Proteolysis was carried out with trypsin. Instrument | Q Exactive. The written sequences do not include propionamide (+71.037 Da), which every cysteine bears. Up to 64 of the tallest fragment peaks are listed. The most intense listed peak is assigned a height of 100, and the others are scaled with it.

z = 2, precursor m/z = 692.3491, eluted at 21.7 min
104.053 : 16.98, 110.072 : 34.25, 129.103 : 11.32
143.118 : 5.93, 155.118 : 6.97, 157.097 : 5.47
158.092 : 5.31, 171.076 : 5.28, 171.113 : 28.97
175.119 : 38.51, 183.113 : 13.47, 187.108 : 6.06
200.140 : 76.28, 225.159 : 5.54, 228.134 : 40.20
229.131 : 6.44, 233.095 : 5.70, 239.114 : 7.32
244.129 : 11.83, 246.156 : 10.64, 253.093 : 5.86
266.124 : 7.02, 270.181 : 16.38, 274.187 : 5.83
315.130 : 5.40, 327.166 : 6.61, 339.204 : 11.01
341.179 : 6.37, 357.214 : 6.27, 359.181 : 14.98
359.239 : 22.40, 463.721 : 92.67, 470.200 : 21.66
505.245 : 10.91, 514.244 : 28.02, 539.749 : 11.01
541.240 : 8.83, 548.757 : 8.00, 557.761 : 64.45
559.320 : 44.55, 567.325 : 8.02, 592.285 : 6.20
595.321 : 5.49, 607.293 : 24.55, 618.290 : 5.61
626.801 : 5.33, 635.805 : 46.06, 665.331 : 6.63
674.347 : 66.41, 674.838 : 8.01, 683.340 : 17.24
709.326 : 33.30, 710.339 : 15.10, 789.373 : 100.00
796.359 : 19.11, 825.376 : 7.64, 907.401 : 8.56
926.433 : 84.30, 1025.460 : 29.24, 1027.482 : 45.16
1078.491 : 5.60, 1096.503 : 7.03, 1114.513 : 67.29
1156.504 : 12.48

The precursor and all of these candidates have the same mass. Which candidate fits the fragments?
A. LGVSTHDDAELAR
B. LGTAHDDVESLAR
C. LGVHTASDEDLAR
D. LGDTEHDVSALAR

It's A: LGVSTHDDAELAR.

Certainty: confident, 99%
Peak labels: 175.119 = y1; 246.156 = y2; 359.239 = y3; 559.320 = y5; 674.347 = y6; 789.373 = y7; 926.433 = y8; 463.721 = y8^2+; 1027.482 = y9; 514.244 = y9^2+; 1114.513 = y10; 557.761 = y10^2+; 607.293 = y11^2+; 635.805 = y12^2+; 171.113 = b2; 270.181 = b3; 357.214 = b4; 595.321 = b6; 825.376 = b8; 1025.460 = b10; 158.092 = y1-17; 229.131 = y2-17; 1096.503 = y10-18; 548.757 = y10-18^2+; 626.801 = y12-18^2+; 339.204 = b4-18; 143.118 = a2; 567.325 = a6; 683.340 = precursor-18^2+; 129.103 = internal-GV-28; 157.097 = internal-GV; 187.108 = internal-VS; 239.114 = internal-TH; 244.129 = internal-GVS; 253.093 = internal-HD; 110.072 = imm H
Probably mixed in: NLMTQSPAAHQEG [z=2] - 228.134 = b2; 470.200 = y4; 541.240 = y5; 709.326 = y7; 796.359 = y8; 1156.504 = y11